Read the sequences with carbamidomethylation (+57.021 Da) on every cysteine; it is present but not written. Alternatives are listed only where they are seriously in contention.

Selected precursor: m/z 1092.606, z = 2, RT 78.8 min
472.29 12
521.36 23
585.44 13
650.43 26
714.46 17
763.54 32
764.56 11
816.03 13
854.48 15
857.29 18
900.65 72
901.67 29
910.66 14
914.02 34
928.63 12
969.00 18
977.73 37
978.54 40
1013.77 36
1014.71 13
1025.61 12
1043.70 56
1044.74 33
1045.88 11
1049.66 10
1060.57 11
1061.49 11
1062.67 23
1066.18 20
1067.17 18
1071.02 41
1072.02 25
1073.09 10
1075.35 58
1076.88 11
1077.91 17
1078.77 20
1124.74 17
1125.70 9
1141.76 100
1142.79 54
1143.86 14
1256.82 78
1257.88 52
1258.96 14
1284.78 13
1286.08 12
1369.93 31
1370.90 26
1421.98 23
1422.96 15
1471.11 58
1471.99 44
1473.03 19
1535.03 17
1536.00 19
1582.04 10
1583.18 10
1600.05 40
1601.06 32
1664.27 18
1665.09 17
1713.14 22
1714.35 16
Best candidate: TEKLLETIDQLHLEFAKR
Certainty: almost certain
Modified residues: none
Formula: C98H162N26O30
Calculated mass: 2183.1950 Da
Cleavages seen: 12 of 17
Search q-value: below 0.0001
Source protein: Alpha-actinin-2 (Actn2, Q9JI91)
Protein positions: 507-524
Measured neutral mass: 2183.197 Da
Residues whose order the peaks leave open: T1-E2, K3-L4, F15-R18
Explained peaks:
| m/z | ion |
|---|---|
| 521.36 | y(4) |
| 650.43 | y(5) |
| 763.54 | y(6) |
| 900.65 | y(7) |
| 1013.77 | y(8) |
| 1141.76 | y(9) |
| 1256.82 | y(10) |
| 1369.93 | y(11) |
| 1471.11 | y(12) |
| 1600.05 | y(13) |
| 1713.14 | y(14) |
| 857.29 | y(14)^2 |
| 977.73 | y(16)^2 |
| 472.29 | b(4) |
| 585.44 | b(5) |
| 714.46 | b(6) |
| 928.63 | b(8) |
| 1043.70 | b(9) |
| 1284.78 | b(11) |
| 1421.98 | b(12) |
| 1535.03 | b(13) |
| 1124.74 | y(9)-NH3 |
| 910.66 | b(8)-H2O |
| 1025.61 | b(9)-H2O |
| 764.56 | y(6) isotope |
| 901.67 | y(7) isotope |
| 1014.71 | y(8) isotope |
| 1044.74 | b(9) isotope |
| 1125.70 | y(9)-NH3 isotope |
| 1142.79 | y(9) isotope |
| 1257.88 | y(10) isotope |
| 1370.90 | y(11) isotope |
| 1422.96 | b(12) isotope |
| 1471.99 | y(12) isotope |
| 1536.00 | b(13) isotope |
| 1601.06 | y(13) isotope |

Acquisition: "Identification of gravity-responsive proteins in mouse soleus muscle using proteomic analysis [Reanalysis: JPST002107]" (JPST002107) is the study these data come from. Species: Mus musculus. The sample: strain: C57BL/6J; material: soleus muscle; treatment: hindlimb unloading. The proteins were cleaved with trypsin. Instrument for these spectra: LTQ Orbitrap Elite. Fragment tolerance: 0.5 m/z.